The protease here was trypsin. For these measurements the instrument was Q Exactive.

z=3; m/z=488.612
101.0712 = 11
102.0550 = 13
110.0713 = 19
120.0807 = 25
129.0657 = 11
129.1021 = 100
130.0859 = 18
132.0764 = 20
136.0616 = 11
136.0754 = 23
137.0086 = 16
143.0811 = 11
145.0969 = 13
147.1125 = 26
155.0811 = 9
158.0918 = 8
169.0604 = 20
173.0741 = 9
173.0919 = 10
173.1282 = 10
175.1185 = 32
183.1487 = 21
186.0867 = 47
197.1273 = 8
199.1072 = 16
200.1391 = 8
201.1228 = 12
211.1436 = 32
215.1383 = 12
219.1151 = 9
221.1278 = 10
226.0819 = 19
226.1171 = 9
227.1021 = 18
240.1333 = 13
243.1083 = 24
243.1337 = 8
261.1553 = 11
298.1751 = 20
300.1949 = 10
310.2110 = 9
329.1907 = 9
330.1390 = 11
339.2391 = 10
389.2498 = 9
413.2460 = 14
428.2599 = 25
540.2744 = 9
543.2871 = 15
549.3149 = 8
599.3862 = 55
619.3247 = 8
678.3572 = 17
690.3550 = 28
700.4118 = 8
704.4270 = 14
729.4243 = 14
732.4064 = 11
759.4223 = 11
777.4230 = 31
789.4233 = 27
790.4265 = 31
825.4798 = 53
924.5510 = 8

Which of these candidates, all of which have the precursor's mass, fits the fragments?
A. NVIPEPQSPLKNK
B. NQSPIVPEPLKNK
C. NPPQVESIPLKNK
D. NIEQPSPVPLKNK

Option B.

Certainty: 99%
Fragment ions:
  147.1125 y1 +K
  261.1553 y2 +N
  389.2498 y3 +K
  599.3862 y5 +PL
  300.1949 y5++
  825.4798 y7 +PE
  413.2460 y7++
  924.5510 y8 +V
  243.1083 b2 +NQ
  330.1390 b3 +S
  540.2744 b5 +PI
  129.1021 y1-H2O
  130.0859 y1-NH3
  226.0819 b2-NH3
  298.1751 int. SPI
  310.2110 int. PIV
  339.2391 int. PLK
  101.0712 imm(Q)
  102.0550 imm(E)